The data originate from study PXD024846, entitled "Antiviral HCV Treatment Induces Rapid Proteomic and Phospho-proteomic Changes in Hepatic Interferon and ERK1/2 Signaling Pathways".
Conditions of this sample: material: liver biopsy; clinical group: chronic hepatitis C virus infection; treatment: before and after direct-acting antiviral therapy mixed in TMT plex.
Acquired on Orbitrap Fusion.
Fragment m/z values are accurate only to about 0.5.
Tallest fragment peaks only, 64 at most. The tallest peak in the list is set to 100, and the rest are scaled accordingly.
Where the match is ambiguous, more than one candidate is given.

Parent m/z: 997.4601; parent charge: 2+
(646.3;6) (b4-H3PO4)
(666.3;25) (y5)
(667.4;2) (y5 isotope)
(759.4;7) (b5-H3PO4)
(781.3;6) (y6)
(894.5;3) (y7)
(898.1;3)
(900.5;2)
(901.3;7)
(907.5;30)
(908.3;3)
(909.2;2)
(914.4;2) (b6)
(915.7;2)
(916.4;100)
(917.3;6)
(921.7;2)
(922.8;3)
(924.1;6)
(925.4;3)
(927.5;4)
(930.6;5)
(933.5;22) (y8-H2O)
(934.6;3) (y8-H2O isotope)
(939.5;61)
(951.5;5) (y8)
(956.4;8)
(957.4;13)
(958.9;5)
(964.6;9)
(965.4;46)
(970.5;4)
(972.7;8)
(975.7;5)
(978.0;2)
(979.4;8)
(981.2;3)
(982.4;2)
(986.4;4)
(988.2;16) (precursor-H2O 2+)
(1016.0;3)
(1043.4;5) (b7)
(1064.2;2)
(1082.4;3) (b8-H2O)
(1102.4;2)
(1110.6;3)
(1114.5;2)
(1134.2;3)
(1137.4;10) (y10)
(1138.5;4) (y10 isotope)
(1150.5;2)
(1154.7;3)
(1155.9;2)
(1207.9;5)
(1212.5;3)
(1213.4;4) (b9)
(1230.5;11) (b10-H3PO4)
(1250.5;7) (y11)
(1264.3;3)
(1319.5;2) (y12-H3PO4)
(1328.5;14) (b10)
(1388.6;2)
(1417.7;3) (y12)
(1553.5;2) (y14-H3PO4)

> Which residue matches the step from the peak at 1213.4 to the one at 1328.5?
That is a gap of 115.1, so it matches aspartate (D) (residue mass 115.0).

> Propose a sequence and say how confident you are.
[TMT6plex]-IM[Oxidation]SS[Phospho]IGEGIDFSQER
Confidence: 0.85
Lower-ranked matches: [TMT6plex]-IM[Oxidation]S[Phospho]SIGEGIDFSQER (prob. 0.10)
The fragments leave the site open.

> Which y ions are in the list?
y5, y6, y7, y8, y10, y11 and y12.

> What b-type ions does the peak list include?
b6, b7, b9 and b10.

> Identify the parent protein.
Ankyrin repeat and SAM domain-containing protein 1A (ANKS1A, Q92625), residues 674 to 688.

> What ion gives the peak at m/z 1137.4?
mz=1137.4; ion=y10; description=the last 10 residues (GEGIDFSQER), charge 1+